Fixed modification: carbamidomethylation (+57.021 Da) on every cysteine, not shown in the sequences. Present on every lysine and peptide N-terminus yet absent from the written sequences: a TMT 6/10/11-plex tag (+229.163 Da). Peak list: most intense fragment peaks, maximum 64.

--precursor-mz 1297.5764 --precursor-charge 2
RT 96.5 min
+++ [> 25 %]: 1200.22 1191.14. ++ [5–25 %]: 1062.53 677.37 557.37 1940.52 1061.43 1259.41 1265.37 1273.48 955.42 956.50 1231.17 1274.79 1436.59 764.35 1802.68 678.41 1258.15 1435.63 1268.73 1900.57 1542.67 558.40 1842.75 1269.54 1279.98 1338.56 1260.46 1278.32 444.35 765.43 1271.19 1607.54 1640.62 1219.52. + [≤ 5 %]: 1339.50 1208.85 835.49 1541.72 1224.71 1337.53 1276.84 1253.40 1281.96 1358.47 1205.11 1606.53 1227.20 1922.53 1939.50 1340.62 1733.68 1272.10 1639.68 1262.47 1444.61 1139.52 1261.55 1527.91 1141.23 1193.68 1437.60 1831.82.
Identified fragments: 677.37 is y7 | 764.35 is y8 | 835.49 is y9 | 1061.43 is y11 | 1639.68 is y15 | 1940.52 is y17 | 444.35 is b2 | 557.37 is b3 | 955.42 is b6 | 1259.41 is y13-H3PO4 | 1541.72 is y15-H3PO4 | 1842.75 is y17-H3PO4 | 1922.53 is y17-H2O | 1139.52 is b8-H3PO4 | 1219.52 is b8-H2O | 1268.73 is b9-H3PO4 | 1435.63 is b10-H3PO4 | 1338.56 is a9 | 1802.68 is a13 | 558.40 is b3 iso1 | 678.41 is y7 iso1 | 765.43 is y8 iso1 | 1260.46 is y13-H3PO4 iso1 | 1269.54 is b9-H3PO4 iso1
ID: TLLPWDS(ph)DES(ph)PEASPGPPGPR [very high, 99%]
Mods: phosphorylation on S7 and phosphorylation on S10; Elemental formula: C105[13C]4H167N26[15N]O42P2; Measured neutral mass: 2593.138 Da; Residues the ladder does not order: T1-L2, W5-D6, S7-S10, P11-E12, P15-R21

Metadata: The sample derives from Homo sapiens. Recorded for this sample: strain: HEK293T; material: cells; extract: phosphopeptide enrichment (Fe-NTA); fraction: 4. The digestion used trypsin. The instrument was Orbitrap Fusion Lumos, and the fragmentation method was CID. Expect fragment mass errors of up to 0.5 m/z.